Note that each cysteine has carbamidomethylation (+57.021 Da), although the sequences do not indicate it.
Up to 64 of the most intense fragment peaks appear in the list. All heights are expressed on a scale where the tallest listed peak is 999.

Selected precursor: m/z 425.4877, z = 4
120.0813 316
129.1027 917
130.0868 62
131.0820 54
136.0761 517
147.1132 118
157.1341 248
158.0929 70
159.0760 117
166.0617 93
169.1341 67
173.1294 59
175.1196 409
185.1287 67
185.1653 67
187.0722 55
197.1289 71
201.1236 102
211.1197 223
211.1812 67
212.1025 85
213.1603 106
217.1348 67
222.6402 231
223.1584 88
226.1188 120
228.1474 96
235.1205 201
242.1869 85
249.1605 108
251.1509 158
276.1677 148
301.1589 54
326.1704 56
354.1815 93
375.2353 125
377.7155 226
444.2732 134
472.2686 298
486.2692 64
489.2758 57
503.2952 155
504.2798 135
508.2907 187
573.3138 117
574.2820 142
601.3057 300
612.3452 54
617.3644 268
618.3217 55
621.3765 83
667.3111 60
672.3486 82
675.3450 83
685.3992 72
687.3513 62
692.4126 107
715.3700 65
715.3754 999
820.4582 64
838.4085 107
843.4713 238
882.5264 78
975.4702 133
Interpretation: ARPFEAALKPDQVTR
Confidence: confident
PTMs: none; Cleavages seen: 11 of 14; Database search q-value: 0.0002; Residues whose order the peaks leave open: A1-R2, P3-F4, A7-L8
Fragment ions: 175.12 y1+, 276.17 y2+, 375.24 y3+, 503.30 y4+, 618.32 y5+, 715.38 y6+, 843.47 y7+, 228.15 b2+, 472.27 b4+, 601.31 b5+, 301.16 b5++, 672.35 b6+, 158.09 y1-NH3+, 486.27 y4-NH3+, 211.12 b2-NH3+, 444.27 a4+, 573.31 a5+, 120.08 Imm-F

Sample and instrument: Species of origin: Streptomyces rimosus subsp. rimosus. Conditions of this sample: material: cells. The protease here was trypsin. Acquisition was done on Q Exactive HF. Processing: isotope clusters collapsed and converted to charge 1; other peaks left as measured.